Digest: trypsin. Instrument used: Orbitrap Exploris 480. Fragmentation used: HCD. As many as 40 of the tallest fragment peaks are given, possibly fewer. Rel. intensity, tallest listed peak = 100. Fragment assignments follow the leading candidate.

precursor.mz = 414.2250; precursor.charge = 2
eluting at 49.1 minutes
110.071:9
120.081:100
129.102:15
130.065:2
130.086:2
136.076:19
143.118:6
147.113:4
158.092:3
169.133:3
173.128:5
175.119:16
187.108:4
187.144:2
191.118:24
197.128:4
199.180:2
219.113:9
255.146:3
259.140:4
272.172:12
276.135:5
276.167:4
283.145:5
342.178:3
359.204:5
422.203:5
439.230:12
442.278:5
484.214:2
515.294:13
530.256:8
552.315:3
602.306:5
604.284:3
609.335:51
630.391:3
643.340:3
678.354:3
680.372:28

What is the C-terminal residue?
Arginine, R.

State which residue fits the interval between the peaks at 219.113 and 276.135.
Gap 57.022: glycine (G), residue mass 57.021.

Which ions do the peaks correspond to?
[(175.119, "y1"), (276.167, "y2"), (439.230, "y3"), (552.315, "y4"), (609.335, "y5"), (680.372, "y6"), (219.113, "b2"), (276.135, "b3"), (158.092, "y1-NH3"), (259.140, "y2-NH3"), (422.203, "y3-NH3"), (191.118, "a2"), (120.081, "imm F"), (136.076, "imm Y")]

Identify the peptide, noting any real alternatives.
  FAGIYTR: 0.99